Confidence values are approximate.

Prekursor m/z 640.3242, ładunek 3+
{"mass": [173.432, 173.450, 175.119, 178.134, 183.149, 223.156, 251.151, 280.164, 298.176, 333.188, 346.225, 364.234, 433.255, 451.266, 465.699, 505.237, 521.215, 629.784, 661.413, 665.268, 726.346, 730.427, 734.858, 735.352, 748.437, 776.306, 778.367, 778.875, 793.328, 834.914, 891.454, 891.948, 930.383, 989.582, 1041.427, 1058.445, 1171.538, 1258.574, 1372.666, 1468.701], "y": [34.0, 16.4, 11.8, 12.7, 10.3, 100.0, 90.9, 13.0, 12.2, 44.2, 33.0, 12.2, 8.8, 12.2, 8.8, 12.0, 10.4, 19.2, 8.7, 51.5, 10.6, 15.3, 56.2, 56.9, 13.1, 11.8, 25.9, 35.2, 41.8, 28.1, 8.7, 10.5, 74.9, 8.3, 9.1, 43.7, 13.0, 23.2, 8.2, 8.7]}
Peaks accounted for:
  175.12 y(1) +R
  333.19 y(3) +SA
  505.24 y(5) +GD
  665.27 y(6) +C(cam)
  793.33 y(7) +Q
  930.38 y(8) +H
  465.70 y(8)^2
  1058.45 y(9) +Q
  1171.54 y(10) +I
  1258.57 y(11) +S
  629.78 y(11)^2
  1468.70 y(13) +PL
  734.86 y(13)^2
  778.37 y(14)^2 +S
  834.91 y(15)^2 +L
  891.45 y(16)^2 +L
  251.15 b(2) +HL
  364.23 b(3) +L
  451.27 b(4) +S
  748.44 b(7) +PLS
  989.58 b(9) +IQ
  776.31 y(7)-NH3
  1041.43 y(9)-NH3
  521.22 y(9)-NH3^2
  726.35 y(13)-NH3^2
  346.23 b(3)-H2O
  433.26 b(4)-H2O
  730.43 b(7)-H2O
  223.16 a(2)
  280.16 LSP-H2O internal
  298.18 LSP internal
  778.88 y(14)^2 13C
  891.95 y(16)^2 13C
Possible identities:
#1 HLLSPLSIQHQC(cam)GDSAR (confidence 99%)
Formula: C80H131N27O26S; Error: +1.5 ppm; Intensity explained: 86%; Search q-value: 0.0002; Protein match: Centrosomal protein of 72 kDa (Cep72, Q9D3R3); Taxon: Mus musculus

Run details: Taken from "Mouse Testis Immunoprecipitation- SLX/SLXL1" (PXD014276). The material is from Mus musculus. Sample details: material: testis lysate; treatment: SLX/SLXL1 antibody immunoprecipitation. Protease: trypsin. Fragmented using HCD.